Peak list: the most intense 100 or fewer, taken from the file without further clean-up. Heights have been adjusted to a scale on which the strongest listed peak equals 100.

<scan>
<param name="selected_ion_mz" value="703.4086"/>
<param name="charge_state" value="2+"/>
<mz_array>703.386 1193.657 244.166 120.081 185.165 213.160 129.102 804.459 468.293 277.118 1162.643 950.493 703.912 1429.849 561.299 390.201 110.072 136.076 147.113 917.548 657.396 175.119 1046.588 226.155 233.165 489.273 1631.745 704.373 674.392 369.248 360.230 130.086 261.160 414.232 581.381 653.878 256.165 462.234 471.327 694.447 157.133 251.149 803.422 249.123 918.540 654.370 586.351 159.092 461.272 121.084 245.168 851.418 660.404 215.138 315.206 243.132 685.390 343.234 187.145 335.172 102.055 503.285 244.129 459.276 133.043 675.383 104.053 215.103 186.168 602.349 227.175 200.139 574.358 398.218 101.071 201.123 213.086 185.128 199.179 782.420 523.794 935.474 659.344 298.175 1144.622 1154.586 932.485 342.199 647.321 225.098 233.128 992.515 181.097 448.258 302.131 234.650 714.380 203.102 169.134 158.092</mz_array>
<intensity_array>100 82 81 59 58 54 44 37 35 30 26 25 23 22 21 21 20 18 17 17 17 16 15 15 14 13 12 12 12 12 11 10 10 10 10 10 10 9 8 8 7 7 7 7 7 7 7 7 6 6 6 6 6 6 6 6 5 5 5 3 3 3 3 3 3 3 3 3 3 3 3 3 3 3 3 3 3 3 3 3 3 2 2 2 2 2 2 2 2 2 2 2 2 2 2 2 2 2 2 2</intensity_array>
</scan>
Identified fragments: 147.113 [y(1)], 244.166 [y(2)], 343.234 [y(3)], 471.327 [y(4)], 586.351 [y(5)], 657.396 [y(6)], 804.459 [y(7)], 917.548 [y(8)], 459.276 [y(8)^2+], 1046.588 [y(9)], 523.794 [y(9)^2+], 1193.657 [y(10)], 653.878 [y(11)^2+], 213.160 [b(2)], 360.230 [b(3)], 489.273 [b(4)], 602.349 [b(5)], 935.474 [b(8)], 1162.643 [b(10)], 129.102 [y(1)-H2O], 130.086 [y(1)-NH3], 226.155 [y(2)-H2O], 1144.622 [b(10)-H2O], 185.165 [a(2)], 461.272 [a(4)], 574.358 [a(5)], 215.138 [int(EL-CO)], 233.165 [int(LF-CO)], 243.132 [int(EL)], 244.129 [int(DK)], 249.123 [int(FE-CO)], 261.160 [int(LF)], 277.118 [int(FE)], 390.201 [int(LFE)], 414.232 [int(ADKV)], 462.234 [int(FADK)], 503.285 [int(LFEL)], 102.055 [imm(E)], 120.081 [imm(F)], 121.084 [imm(F) isotope], 186.168 [a(2) isotope], 245.168 [y(2) isotope]
Proposed peptide: VLFELFADKVPK
Match confidence: confident
Theoretical neutral mass: 1404.8017 Da
Explained intensity: 60%
Cleavages seen: 11 of 11
Source protein: Peptidyl-prolyl cis-trans isomerase D (NEMVEDRAFT_v1g103092, A7S3C4)
Residues: 32-43
Organism: Nematostella vectensis
Order not shown by the fragments: none

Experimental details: This sample is of Nematostella vectensis origin. Enzyme used for proteolysis: trypsin. Spectra from Q Exactive. The software merged each recognised isotope cluster into one peak at charge 1.